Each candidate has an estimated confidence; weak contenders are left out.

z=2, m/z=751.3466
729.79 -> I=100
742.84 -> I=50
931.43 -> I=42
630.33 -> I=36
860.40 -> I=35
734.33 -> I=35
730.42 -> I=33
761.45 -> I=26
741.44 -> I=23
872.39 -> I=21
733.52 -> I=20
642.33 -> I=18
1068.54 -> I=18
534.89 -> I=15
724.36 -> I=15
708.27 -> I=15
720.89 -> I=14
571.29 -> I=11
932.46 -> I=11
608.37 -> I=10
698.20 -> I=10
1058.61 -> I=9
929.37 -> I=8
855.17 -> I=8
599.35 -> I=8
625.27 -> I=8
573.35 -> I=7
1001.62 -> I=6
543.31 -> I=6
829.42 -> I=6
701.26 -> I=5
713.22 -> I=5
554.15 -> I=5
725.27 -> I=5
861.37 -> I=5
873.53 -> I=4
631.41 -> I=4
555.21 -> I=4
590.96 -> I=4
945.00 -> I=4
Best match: (+43.01)-GGEFHAVMGPNGTGK, probability 70%
Marked peaks: [(534.89, "y11++"), (543.31, "a5"), (571.29, "b5"), (573.35, "y6"), (608.37, "y12++"), (625.27, "b6-NH3"), (630.33, "y7"), (631.41, "y7 isotope"), (642.33, "b6"), (701.26, "y14++"), (741.44, "b7"), (742.84, "parent-H2O++"), (761.45, "y8"), (860.40, "y9"), (861.37, "y9 isotope"), (872.39, "b8"), (873.53, "b8 isotope"), (929.37, "b9"), (931.43, "y10"), (932.46, "y10 isotope"), (1068.54, "y11")]

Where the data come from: The sample originates from Bacillus subtilis subsp. subtilis str. 168. Sample conditions: strain: 168 trp+; material: cells; extract: Lys-C digest; method: LTQ Orbitrap Elite, CID. Fragmentation | CID. Fragment tolerance: 0.5 m/z.